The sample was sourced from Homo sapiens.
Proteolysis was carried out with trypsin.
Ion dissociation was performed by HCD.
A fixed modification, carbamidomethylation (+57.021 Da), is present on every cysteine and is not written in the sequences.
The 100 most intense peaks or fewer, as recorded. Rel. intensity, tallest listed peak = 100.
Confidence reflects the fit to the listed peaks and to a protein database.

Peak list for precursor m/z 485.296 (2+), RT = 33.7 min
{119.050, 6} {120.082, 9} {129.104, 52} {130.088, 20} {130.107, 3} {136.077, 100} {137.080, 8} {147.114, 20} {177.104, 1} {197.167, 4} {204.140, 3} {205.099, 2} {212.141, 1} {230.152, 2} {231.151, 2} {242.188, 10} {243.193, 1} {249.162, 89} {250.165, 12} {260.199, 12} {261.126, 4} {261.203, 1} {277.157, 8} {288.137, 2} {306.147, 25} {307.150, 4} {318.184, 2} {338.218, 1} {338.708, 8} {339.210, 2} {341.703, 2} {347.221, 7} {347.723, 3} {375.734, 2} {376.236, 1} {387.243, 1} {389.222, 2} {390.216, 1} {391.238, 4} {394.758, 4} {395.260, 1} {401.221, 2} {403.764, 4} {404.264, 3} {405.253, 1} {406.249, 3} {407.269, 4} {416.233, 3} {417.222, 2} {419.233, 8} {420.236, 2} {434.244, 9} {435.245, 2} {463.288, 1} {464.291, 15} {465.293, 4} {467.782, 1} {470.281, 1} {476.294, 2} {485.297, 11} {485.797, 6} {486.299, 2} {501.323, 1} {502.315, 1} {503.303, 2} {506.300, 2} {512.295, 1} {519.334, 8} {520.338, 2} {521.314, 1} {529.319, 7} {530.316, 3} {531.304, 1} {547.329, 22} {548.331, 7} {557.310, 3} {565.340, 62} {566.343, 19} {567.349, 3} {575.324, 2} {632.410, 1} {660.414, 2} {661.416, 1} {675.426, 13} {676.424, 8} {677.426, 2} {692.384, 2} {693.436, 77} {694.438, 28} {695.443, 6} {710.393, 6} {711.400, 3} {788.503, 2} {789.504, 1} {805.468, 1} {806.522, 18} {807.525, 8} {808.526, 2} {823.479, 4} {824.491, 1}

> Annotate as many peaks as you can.
- 136.077: imm Y
- 249.162: a2
- 693.436: y6
- 565.340: y5
- 129.104: y1-H2O
- 694.438: y6 M+1
- 306.147: int. TGF
- 547.329: y5-H2O
- 130.088: y1-NH3
- 147.114: y1
- 566.343: y5 M+1
- 806.522: y7
- 464.291: y4
- 675.426: y6-H2O
- 260.199: y2
- 250.165: a2 M+1
- 485.297: parent^2
- 242.188: y2-H2O
- 120.082: imm F
- 434.244: int. KTGF
- 419.233: int. TGFL
- 277.157: b2
- 676.424: y6-H2O M+1
- 807.525: y7 M+1
- 137.080: imm Y M+1
- 338.708: y6-NH3^2
- 548.331: y5-H2O M+1
- 347.221: y6^2
- 710.393: b6
- 485.797: parent^2 M+1
- 695.443: y6 M+2
- 407.269: y3
- 307.150: int. TGF M+1
- 465.293: y4 M+1
- 394.758: y7-H2O^2
- 823.479: b7
- 403.764: y7^2
- 130.107: y1-H2O M+1
- 567.349: y5 M+2
- 347.723: y6^2 M+1
- 711.400: b6 M+1
- 404.264: y7^2 M+1
- 318.184: int. GFL
- 808.526: y7 M+2
- 506.300: b4
- 288.137: int. TGF-H2O
- 788.503: y7-H2O
- 339.210: y6-NH3^2 M+1
- 420.236: int. TGFL M+1
- 205.099: int. GF
- 435.245: int. KTGF M+1
- 230.152: int. KT
- 692.384: b6-H2O
- 486.299: parent^2 M+2
- 677.426: y6-H2O M+2
- 476.294: parent-H2O^2
- 338.218: y6-H2O^2
- 261.203: y2 M+1
- 177.104: int. GF-CO
- 789.504: y7-H2O M+1
- 395.260: y7-H2O^2 M+1
- 387.243: b3-H2O
- 805.468: b7-H2O
- 405.253: b3
- 243.193: y2-H2O M+1
- 212.141: int. KT-H2O

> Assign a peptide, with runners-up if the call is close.
YLKTGFLK (confident, 99%)

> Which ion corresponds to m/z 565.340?
That peak, m/z 565.340, is y5: the last 5 residues (TGFLK), charge 1+.

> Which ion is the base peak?
At m/z 136.077: imm Y, corresponding to the immonium ion of tyrosine.

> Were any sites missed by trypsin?
It contains 1, located after K3.

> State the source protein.
Gamma-soluble NSF attachment protein (NAPG, Q99747), residues 19 to 26.